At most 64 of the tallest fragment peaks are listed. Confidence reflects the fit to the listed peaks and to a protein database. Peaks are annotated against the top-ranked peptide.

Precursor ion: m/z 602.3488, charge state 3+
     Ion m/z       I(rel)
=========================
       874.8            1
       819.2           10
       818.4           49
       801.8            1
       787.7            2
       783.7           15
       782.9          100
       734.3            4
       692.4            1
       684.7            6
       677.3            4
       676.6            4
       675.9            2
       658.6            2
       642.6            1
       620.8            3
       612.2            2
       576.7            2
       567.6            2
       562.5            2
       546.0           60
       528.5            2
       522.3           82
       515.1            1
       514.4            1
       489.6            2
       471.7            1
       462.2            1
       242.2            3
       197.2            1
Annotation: 620.8 -> y(10)^2, 684.7 -> y(11)^2, 734.3 -> y(12)^2, 782.9 -> y(13)^2, 522.3 -> y(13)^3, 818.4 -> y(14)^2, 546.0 -> y(14)^3
Proposed sequence: GLAPVQAYLHIPD(+57.02)IIK (confidence 25%) or GLAPVQAYLH(+57.02)IPDIIK (confidence 10%)
Observed mass: 1804.025 Da

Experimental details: The biological source of the sample is Homo sapiens. BioID proximity biotinylation was used to map the in-cell neighbours of the invadopodia protein Tks5 in MDA-MB-231 breast cancer cells seeded on gelatin. Biotinylated proteins captured from cells expressing full-length Tks5-BirA*, PX-domain-deleted Tks5-BirA* (short form, not localized to invadopodia) or BirA* alone were compared by label-free quantification, with biological duplicates each injected three times. The sample: strain: MDA-MB-231; material: cells; extract: avidin pulldown of biotinylated proteins. Digestion: trypsin. Instrument: LTQ Orbitrap Velos. Fragments were measured at unit resolution, so match them within 0.5 m/z.